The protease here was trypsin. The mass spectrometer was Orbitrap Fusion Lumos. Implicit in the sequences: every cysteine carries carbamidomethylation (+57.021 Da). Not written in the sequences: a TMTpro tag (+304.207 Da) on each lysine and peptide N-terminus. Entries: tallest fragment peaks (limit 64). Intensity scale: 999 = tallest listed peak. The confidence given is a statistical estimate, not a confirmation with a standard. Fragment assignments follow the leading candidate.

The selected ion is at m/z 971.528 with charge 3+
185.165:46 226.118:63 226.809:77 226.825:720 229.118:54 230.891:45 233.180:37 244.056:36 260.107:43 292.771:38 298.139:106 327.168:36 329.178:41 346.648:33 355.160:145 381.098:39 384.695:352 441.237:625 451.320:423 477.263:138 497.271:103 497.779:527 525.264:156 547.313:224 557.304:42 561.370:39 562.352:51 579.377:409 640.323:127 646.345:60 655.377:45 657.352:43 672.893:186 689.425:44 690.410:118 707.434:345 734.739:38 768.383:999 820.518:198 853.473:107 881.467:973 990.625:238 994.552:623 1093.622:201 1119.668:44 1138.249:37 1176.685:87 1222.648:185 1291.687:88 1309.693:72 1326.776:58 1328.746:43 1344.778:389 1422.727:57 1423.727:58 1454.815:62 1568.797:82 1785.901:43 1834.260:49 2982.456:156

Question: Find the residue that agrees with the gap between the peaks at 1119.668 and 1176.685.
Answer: That is a gap of 57.017, so it matches glycine (G) (residue mass 57.021).

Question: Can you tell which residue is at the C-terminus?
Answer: Lysine (K).

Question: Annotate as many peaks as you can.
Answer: y(1) +K 451.320, y(2) +Q 579.377, y(3) +Q 707.434, y(4) +L 820.518, y(6) +GL 990.625, y(7) +E 1119.668, y(8) +G 1176.685, y(10) +PA 1344.778, y(10)++ 672.893, b(2) +GD 477.263, b(3) +Y 640.323, b(4) +Q 768.383, b(5) +I 881.467, b(6) +I 994.552, b(7) +V 1093.622, b(9) +ES 1309.693, b(11) +MQ 1568.797, y(2)-H2O 561.370, y(2)-NH3 562.352, y(3)-H2O 689.425, y(3)-NH3 690.410, y(10)-H2O 1326.776, y(11)-H2O 1454.815, b(9)-H2O 1291.687, b(10)-H2O 1422.727, a(5) 853.473, internal QP 226.118, internal VE 229.118, internal MQ 260.107, internal PAGE 355.160, internal PAGEGL 525.264, b(10)-H2O M+1 1423.727

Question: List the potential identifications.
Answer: GDYQIIVESMQPAGEGLLQQK
Conf.: 0.99